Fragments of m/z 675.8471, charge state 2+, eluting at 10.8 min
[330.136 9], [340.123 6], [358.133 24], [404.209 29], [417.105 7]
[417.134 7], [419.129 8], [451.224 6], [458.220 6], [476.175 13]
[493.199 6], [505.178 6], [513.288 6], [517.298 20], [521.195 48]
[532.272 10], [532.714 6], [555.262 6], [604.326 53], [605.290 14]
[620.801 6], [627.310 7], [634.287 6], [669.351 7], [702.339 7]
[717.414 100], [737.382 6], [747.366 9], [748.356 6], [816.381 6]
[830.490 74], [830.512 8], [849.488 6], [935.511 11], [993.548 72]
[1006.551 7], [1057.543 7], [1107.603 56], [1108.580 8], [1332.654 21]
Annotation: y3 +QEK (404.209); y4 +L (517.298); y5 +S (604.326); y6 +L (717.414); y7 +I (830.490); y8 +Y (993.548); y9 +N (1107.603); b3 +[Carbamidomethyl]-GEN (358.133); b4 +Y (521.195); b5 +I (634.287); b6 +L (747.366); b3-18 (340.123); b7-18 (816.381); b9-18 (1057.543); a3 (330.136); a4 (493.199); int SLQE (458.220)
Peptide call: [Carbamidomethyl]-GENYILSLQEK, leaning, 65% or GE[Carbamidomethyl]NYILSLQEK, doubtful, 10% or other, doubtful, 25%
Measured neutral mass: 1349.680 Da

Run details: The sample was taken from Mus musculus. Experimental condition: method: nanoLC-MS/MS, timsTOF Pro. Proteolysis: trypsin.